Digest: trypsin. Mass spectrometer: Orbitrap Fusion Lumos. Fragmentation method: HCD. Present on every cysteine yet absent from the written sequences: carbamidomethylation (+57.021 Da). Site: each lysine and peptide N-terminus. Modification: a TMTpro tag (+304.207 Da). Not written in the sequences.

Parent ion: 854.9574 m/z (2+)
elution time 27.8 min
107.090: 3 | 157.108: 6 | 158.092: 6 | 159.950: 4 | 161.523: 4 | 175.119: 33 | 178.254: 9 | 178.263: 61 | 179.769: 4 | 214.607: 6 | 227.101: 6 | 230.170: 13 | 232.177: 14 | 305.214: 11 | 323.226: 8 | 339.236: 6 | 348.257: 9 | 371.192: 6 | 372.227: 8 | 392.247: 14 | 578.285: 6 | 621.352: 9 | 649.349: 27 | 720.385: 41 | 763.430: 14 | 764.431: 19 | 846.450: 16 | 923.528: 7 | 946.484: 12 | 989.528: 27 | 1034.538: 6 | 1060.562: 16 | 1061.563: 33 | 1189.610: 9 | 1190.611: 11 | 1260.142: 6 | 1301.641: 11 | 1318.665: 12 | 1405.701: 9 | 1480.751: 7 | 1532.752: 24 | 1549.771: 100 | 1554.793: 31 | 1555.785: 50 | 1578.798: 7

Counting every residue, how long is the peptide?
Residue count: 13.

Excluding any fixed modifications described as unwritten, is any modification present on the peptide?
No modification to report.

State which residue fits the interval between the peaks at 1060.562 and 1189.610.
Here the gap is 129.048, a match for glutamate (E) with its residue mass of 129.043.

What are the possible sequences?
SQEAPESSTVTLR
How sure: confident, 99%

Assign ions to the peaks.
720.385 b4; 175.119 y1; 989.528 y9; 649.349 b3; 1060.562 y10; 846.450 precursor-NH3^2+; 763.430 y7; 392.247 b1; 946.484 b6; 305.214 whole tag; 1190.611 y11 isotope; 1189.610 y11; 621.352 a3; 372.227 y3-NH3; 158.092 y1-NH3; 157.108 y1-H2O

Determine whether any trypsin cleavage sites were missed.
No missed cleavages.

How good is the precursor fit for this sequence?
Computed m/z 854.9555, giving +2.3 ppm error.

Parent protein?
Obscurin (Obscn, A2AAJ9), residues 4755 to 4767.